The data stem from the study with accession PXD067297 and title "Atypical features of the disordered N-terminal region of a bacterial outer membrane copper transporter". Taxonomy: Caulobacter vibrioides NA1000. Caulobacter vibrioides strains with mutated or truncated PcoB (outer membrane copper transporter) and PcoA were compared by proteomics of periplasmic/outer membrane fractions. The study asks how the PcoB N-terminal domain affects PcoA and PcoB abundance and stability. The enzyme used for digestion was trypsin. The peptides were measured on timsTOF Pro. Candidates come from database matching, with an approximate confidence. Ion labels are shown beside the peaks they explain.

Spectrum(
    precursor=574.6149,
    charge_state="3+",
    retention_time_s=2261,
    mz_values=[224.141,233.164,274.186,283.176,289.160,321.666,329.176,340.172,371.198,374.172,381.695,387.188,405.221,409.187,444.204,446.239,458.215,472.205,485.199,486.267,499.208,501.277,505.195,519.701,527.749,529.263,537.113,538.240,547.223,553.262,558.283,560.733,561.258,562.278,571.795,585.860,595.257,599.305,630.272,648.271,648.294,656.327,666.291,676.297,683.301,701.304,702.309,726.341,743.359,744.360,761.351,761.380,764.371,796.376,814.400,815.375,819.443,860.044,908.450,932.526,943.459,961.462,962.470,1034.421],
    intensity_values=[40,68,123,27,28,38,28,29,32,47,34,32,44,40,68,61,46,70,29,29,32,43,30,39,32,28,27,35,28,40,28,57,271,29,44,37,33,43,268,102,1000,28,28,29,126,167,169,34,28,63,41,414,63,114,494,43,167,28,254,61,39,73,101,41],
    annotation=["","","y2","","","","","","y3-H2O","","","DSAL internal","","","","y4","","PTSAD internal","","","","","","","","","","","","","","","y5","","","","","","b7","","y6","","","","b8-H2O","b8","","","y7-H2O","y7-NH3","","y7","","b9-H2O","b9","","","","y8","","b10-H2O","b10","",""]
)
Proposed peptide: APTSADSALFLSN(+0.98)GDVR 98%
Theoretical neutral mass: 1720.8268 Da
Error: -2.3 ppm
Matched intensity: 63%
Backbone bonds with an ion: 8 of 16
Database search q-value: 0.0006
Protein match: TonB-dependent receptor (CCNA_02910, A0A0H3CBS1)
Residues: 273-289